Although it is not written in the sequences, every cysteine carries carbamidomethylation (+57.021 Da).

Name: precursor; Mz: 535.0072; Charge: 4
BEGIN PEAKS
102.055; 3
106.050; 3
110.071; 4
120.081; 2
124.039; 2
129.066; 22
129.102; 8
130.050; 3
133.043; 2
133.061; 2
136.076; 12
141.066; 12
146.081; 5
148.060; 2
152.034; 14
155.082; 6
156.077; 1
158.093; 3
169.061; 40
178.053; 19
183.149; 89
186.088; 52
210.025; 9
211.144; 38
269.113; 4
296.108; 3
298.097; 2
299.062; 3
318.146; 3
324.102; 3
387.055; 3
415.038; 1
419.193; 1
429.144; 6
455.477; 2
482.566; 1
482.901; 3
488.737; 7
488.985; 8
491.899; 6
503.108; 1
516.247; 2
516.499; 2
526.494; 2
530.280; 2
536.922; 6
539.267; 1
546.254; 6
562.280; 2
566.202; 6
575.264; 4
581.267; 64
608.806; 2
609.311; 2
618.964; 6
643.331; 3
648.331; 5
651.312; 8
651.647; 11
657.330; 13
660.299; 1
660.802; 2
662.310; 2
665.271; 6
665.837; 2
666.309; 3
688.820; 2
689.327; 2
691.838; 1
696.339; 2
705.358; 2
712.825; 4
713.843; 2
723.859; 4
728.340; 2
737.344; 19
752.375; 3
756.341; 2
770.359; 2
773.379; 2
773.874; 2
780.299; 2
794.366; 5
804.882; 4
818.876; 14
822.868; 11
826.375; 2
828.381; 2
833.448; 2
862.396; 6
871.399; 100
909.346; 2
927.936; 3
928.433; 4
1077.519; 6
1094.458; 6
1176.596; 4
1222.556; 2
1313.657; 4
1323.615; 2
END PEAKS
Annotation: 106.050 is y_1 +S | 269.113 is y_2 +Y | 429.144 is y_3 +C | 566.202 is y_4 +H | 665.271 is y_5 +V | 780.299 is y_6 +D | 909.346 is y_7 +E | 1094.458 is y_9 +GK | 1222.556 is y_10 +K | 1323.615 is y_11 +T | 662.310 is y_11++ | 712.825 is y_12++ +T | 794.366 is y_13++ +Y | 822.868 is y_14++ +G | 871.399 is y_15++ +P | 581.267 is y_15+++ | 927.936 is y_16++ +L | 618.964 is y_16+++ | 651.312 is y_17+++ +P | 488.737 is y_17++++ | 186.088 is b_2 +GQ | 862.396 is y_15-H2O++ | 169.061 is b_2-NH3 | 696.339 is b_7-NH3 | 158.093 is a_2 | 155.082 is internal PG | 183.149 is internal PL-CO | 211.144 is internal PL | 296.108 is internal CY-CO | 298.097 is internal HC | 318.146 is internal PGY | 324.102 is internal CY | 419.193 is internal PGYT | 648.331 is internal PGYTTK | 102.055 is imm(E) | 110.071 is imm(H) | 133.043 is imm(C(cam)) | 136.076 is imm(Y) | 488.985 is y_17++++ isotope | 651.647 is y_17+++ isotope | 928.433 is y_16++ isotope
Best match: GQPLPGYTTKGKEDVHCYS [almost certain, 99%]
Calculated monoisotopic mass: 2135.9946 Da | Precursor error: +2.4 ppm | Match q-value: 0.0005 | Species: Homo sapiens | Measured neutral mass: 2136.000 Da | Order taken from the database: G1-Q2, G11-K12

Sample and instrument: Source species: Homo sapiens. The sample: genotype: wild type. The spectra come from peptides that were not subjected to protease digestion. Spectra from Orbitrap Exploris 480.